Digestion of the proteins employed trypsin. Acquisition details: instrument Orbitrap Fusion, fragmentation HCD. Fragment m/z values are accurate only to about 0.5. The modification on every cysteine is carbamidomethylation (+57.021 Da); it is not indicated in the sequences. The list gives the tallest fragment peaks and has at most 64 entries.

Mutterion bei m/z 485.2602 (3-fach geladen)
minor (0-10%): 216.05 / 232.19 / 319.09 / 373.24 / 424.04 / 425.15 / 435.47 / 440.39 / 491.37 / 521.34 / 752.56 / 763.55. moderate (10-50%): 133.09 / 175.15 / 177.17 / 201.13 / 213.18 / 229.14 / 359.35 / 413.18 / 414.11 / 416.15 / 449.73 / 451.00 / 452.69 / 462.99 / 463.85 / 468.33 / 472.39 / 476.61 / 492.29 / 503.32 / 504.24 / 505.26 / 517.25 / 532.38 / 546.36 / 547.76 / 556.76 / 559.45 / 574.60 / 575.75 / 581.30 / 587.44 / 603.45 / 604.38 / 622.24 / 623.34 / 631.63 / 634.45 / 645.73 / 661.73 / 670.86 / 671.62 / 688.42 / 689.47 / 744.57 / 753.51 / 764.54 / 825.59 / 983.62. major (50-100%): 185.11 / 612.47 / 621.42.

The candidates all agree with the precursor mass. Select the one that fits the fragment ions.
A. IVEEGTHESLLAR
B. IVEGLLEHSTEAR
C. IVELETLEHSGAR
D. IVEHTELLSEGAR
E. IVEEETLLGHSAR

A.

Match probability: 0.99
Identified fragments:
m/z 175.15: y1
m/z 185.11: a2
m/z 213.18: b2
m/z 229.14: y2-NH3
m/z 359.35: y3
m/z 413.18: y7^2
m/z 472.39: y4
m/z 556.76: y10^2
m/z 559.45: y5
m/z 612.47: y11-H2O^2
m/z 621.42: y11^2
m/z 670.86: y12^2
m/z 688.42: y6
m/z 689.47: y6 13C
m/z 825.59: y7
m/z 983.62: y9